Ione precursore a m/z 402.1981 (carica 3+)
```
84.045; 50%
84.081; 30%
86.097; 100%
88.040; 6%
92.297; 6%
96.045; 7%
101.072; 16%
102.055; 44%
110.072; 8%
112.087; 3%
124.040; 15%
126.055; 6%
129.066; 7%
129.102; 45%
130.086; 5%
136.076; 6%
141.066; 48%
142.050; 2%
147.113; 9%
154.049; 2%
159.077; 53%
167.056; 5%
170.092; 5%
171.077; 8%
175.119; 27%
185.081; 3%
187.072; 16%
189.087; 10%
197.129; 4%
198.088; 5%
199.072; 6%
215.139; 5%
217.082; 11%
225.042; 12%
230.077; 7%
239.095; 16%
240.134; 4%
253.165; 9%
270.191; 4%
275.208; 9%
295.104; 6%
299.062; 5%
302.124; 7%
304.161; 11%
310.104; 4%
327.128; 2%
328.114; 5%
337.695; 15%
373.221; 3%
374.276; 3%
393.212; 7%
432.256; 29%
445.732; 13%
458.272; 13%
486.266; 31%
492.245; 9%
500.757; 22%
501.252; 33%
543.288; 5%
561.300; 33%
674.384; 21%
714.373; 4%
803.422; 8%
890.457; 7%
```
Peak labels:
* 175.119 = y1
* 304.161 = y2
* 432.256 = y3
* 561.300 = y4
* 674.384 = y5
* 337.695 = y5²⁺
* 803.422 = y6
* 890.457 = y7
* 445.732 = y7²⁺
* 187.072 = b2
* 543.288 = y4-H2O
* 393.212 = y6-H2O²⁺
* 500.757 = y8-H2O²⁺
* 501.252 = y8-NH3²⁺
* 159.077 = a2
* 189.087 = int SE-CO
* 199.072 = int SE-H2O
* 217.082 = int SE
* 84.045 = Imm-E-H2O
* 84.081 = Imm-K-NH3
* 86.097 = Imm-L/I
* 101.072 = Imm-Q
* 102.055 = Imm-E
* 112.087 = Imm-R-NH3
Likeliest peptide: GEQSELEKER
P(correct): 0.99
Share of listed intensity explained: 61%
Bonds covered: 8 of 9
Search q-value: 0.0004
Observed mass: 1203.572 Da
Stretches of unproven order: G1-E2

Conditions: The digestion used trypsin. How were the ions fragmented? By HCD.